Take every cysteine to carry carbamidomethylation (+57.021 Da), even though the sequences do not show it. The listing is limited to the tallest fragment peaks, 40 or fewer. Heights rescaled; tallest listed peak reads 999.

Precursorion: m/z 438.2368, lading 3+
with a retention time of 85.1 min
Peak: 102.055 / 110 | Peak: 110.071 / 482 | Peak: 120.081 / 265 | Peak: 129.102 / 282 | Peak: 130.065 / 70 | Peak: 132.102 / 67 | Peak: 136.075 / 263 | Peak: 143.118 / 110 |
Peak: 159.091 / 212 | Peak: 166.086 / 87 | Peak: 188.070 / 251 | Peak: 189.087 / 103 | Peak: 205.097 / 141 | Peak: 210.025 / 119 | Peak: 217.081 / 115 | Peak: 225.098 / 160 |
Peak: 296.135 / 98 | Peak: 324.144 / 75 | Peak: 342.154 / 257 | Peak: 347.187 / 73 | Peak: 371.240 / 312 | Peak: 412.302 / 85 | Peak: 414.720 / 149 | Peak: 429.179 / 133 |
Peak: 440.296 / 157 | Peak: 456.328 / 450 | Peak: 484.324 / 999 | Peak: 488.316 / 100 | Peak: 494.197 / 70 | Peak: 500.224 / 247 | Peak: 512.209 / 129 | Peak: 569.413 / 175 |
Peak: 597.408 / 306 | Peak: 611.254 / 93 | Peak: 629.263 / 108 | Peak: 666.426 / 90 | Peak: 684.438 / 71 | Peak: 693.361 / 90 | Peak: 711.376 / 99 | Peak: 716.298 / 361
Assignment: RLTILSEASHW, 0.99
Modifications: none
Calculated monoisotopic mass: 1311.6935 Da
Precursor error: -3.8 ppm
Backbone bonds with an ion: 7 of 10
Protein match: Epoxide hydrolase 4 (EPHX4, Q8IUS5)
Protein positions: 327-337
Species: Homo sapiens
Neutral mass: 1311.689 Da
Labelled peaks:
Peak: 102.055 / 110 "Imm-E" | Peak: 110.071 / 482 "Imm-H" | Peak: 120.081 / 265 "?" | Peak: 129.102 / 282 "?" | Peak: 130.065 / 70 "?" | Peak: 132.102 / 67 "?" | Peak: 136.075 / 263 "?" | Peak: 143.118 / 110 "?" |
Peak: 159.091 / 212 "Imm-W" | Peak: 166.086 / 87 "?" | Peak: 188.070 / 251 "?" | Peak: 189.087 / 103 "int. SE-CO" | Peak: 205.097 / 141 "y1" | Peak: 210.025 / 119 "?" | Peak: 217.081 / 115 "int. SE" | Peak: 225.098 / 160 "int. SH" |
Peak: 296.135 / 98 "int. ASH" | Peak: 324.144 / 75 "y2-H2O" | Peak: 342.154 / 257 "y2" | Peak: 347.187 / 73 "?" | Peak: 371.240 / 312 "b3" | Peak: 412.302 / 85 "?" | Peak: 414.720 / 149 "?" | Peak: 429.179 / 133 "?" |
Peak: 440.296 / 157 "?" | Peak: 456.328 / 450 "a4" | Peak: 484.324 / 999 "b4" | Peak: 488.316 / 100 "?" | Peak: 494.197 / 70 "?" | Peak: 500.224 / 247 "y4" | Peak: 512.209 / 129 "?" | Peak: 569.413 / 175 "a5" |
Peak: 597.408 / 306 "b5" | Peak: 611.254 / 93 "y5-H2O" | Peak: 629.263 / 108 "y5" | Peak: 666.426 / 90 "b6-H2O" | Peak: 684.438 / 71 "b6" | Peak: 693.361 / 90 "?" | Peak: 711.376 / 99 "?" | Peak: 716.298 / 361 "y6"

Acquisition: Source species: Homo sapiens. The sample: material: prefrontal cortex, sarkosyl-insoluble filament extract; clinical group: FTLD-TDP type C; extract: sarkosyl-insoluble, chymotrypsin digest; fraction: 1. The enzyme used for digestion was chymotrypsin. MS/MS on Q Exactive Plus, fragmentation by HCD.